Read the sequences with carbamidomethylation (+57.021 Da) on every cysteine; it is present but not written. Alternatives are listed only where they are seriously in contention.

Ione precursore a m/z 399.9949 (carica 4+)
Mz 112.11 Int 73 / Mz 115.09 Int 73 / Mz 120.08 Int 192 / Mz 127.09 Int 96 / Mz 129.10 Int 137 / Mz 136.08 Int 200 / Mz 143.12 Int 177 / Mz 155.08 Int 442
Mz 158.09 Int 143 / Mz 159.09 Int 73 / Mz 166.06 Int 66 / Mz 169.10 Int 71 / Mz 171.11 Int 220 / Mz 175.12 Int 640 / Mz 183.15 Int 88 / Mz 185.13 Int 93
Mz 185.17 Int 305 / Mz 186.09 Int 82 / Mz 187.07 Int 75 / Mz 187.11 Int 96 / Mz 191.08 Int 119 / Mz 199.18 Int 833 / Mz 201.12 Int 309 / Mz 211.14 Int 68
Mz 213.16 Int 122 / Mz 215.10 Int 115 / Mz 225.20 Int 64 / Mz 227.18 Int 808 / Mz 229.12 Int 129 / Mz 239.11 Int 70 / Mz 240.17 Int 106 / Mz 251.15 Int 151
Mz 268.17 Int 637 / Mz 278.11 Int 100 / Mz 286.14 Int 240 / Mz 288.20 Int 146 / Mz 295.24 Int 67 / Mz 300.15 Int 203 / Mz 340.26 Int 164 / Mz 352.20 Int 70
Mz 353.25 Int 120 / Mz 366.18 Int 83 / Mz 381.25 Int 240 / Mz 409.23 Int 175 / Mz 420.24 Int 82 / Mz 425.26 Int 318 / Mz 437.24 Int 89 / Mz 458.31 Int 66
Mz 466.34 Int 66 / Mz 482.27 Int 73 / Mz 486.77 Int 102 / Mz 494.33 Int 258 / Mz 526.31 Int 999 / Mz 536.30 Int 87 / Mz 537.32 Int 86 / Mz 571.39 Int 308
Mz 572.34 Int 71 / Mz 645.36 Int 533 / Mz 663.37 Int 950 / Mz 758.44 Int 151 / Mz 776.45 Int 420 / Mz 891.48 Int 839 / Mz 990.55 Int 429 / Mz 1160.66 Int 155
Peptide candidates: {"ILLPGLVDLHTHLR": "high"}
Mods: none; Calculated monoisotopic mass: 1595.9511 Da; Taxon: Streptomyces rimosus; Observed mass: 1595.950 Da; Order taken from the database: none
What each peak is:
ion	m/z
int(PG-CO)	127.09
int(GL-CO)	143.12
int(PG)	155.08
y1-NH3	158.09
int(GL)	171.11
y1	175.12
int(LP-CO)	183.15
int(LV-CO)	185.17
int(VD-CO)	187.11
a2	199.18
int(DL-CO)	201.12
int(LP)	211.14
int(LV)	213.16
int(VD)	215.10
b2	227.18
int(DL)	229.12
int(HT)	239.11
int(LH)	251.15
int(LPG)	268.17
y2	288.20
b3	340.26
int(LHT)	352.20
int(DLH)	366.18
int(LLPG)	381.25
y3	425.26
y7-H2O(2+)	437.24
a5	466.34
y8-H2O(2+)	486.77
b5	494.33
y4	526.31
y5-H2O	645.36
y5	663.37
y6-H2O	758.44
y6	776.45
y7	891.48
y8	990.55
y10	1160.66

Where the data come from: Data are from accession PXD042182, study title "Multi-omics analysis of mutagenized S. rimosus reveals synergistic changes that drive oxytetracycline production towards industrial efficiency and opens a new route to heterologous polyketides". Organism(s): Streptomyces rimosus subsp. rimosus. Recorded for this sample: material: cells. Digestion protease: trypsin. Which instrument? Q Exactive HF. Fragments with a clear isotope pattern were recalculated as singly charged ions.